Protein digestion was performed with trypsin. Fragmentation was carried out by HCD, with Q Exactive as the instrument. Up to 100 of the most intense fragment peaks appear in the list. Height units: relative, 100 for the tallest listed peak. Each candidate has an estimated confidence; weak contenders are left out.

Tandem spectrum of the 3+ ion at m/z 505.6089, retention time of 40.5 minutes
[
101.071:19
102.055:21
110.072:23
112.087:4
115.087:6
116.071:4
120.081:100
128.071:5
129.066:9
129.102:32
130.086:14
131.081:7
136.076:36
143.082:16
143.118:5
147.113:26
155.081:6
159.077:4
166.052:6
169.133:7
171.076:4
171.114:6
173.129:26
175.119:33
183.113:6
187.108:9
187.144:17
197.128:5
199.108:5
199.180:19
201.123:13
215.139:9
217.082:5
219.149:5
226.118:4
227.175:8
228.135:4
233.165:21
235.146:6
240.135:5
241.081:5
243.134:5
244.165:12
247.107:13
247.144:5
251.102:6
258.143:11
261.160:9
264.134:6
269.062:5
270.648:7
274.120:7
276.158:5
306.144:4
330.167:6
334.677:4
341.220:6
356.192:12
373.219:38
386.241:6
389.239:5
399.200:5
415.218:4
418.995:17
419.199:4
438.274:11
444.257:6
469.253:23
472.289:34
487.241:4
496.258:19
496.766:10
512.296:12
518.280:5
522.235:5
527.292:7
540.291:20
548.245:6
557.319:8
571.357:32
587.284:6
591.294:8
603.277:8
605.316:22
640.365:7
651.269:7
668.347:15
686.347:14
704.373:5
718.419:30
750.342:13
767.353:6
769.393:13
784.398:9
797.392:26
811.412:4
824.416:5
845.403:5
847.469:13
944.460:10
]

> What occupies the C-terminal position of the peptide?
Arginine (R)

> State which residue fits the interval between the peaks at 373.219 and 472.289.
The step is 99.070; valine (V) has residue mass 99.068 and matches it.

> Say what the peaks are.
175.119 is y1, 373.219 is y3, 472.289 is y4, 571.357 is y5, 718.419 is y6, 847.469 is y7, 469.253 is b5, 540.291 is b6, 270.648 is b6^2, 668.347 is b7, 334.677 is b7^2, 797.392 is b8, 399.200 is b8^2, 944.460 is b9, 356.192 is y3-NH3, 228.135 is y4-NH3^2, 512.296 is a6, 769.393 is a8, 101.071 is Imm-Q, 102.055 is Imm-E, 112.087 is Imm-R-NH3, 120.081 is Imm-F

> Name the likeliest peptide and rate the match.
* RTPGGAQEFVVPTR, 0.99

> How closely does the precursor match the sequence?
Referenced to the computed m/z of 505.6073, the error is +3.1 ppm.

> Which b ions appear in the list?
b5, b6, b7, b8 and b9.

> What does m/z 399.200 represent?
That peak, m/z 399.200, is b8^2: the first 8 residues (RTPGGAQE), charge 2+.

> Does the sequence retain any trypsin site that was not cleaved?
Number missed: 1, directly after R1.